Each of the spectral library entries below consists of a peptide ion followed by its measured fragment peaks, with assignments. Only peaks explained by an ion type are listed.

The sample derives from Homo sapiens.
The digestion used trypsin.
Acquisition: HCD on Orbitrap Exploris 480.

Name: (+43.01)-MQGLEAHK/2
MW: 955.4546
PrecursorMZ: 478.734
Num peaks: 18
101.071 10 Q immonium
102.055 3 E immonium
104.053 100 M immonium
110.071 11 H immonium
129.102 27 y1-H2O
130.086 13 y1-NH3
147.059 6 a1
147.113 26 y1
175.054 6 b1
284.171 3 y2
355.211 3 y3
382.705 3 y7-H2O++
383.201 5 y7-NH3++
484.253 4 y4
597.338 3 y5
654.358 20 y6
765.391 9 y7-NH3
782.422 5 y7
ID confidence: 90%

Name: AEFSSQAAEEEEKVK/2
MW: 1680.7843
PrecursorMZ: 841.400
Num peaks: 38
173.092 28 a2
201.087 71 b2
207.112 7 FS-CO internal
216.098 6 SQ internal
235.108 13 FS internal
246.182 15 y2
303.132 9 SSQ internal
348.156 32 b3
374.277 14 y3
417.175 7 b4-H2O
435.188 17 b4
503.317 15 y4
504.208 10 b5-H2O
522.219 6 b5
572.284 6 y10-NH3++
624.309 20 y11++
650.279 12 b6
667.825 27 y12++
703.304 5 b7-H2O
721.316 17 b7
732.853 8 y13-NH3++
741.359 65 y13++
761.405 24 y6
792.354 9 b8
797.364 5 y14-NH3++
805.886 7 y14++
832.395 18 p-H2O++
832.892 21 p-NH3++
890.448 39 y7
921.400 5 b9
961.486 90 y8
1032.521 100 y9
1143.557 21 y10-NH3
1160.584 36 y10
1247.614 58 y11
1334.646 56 y12
1481.709 24 y13
1535.694 10 b14
ID confidence: 99%

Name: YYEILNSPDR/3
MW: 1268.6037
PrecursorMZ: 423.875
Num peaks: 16
136.076 100 Y immonium
175.120 27 y1
194.104 9 y3++
290.147 10 y2
299.140 30 a2
327.133 24 b2
387.199 34 y3
456.175 29 b3
474.231 21 y4
541.268 5 a4
569.261 8 b4
570.265 13 y5-H2O
571.247 14 y5-NH3
588.274 21 y5
683.346 10 y6-H2O
684.336 7 y6-NH3
ID confidence: 99%

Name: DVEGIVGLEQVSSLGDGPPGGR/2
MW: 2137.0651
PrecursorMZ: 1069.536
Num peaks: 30
175.119 15 y1
187.108 16 a2
215.103 16 b2
300.156 6 EGI internal
344.146 8 b3
399.227 7 VEGI internal
401.167 52 b4
483.270 17 y5
486.258 19 a5
496.240 7 b5-H2O
514.251 34 b5
540.291 63 y6
613.319 11 b6
655.316 9 y7
670.342 13 b7
712.344 35 y8
783.431 10 b8
825.425 12 y9
999.486 77 y11
1040.531 7 b10
1098.555 27 y12
1139.605 9 b11
1209.592 7 b12-NH3
1226.618 33 b12
1337.647 8 y14-H2O
1355.661 51 y14
1468.731 20 y15
1508.742 8 y16-NH3
1525.763 100 y16
1624.834 50 y17
ID confidence: 99%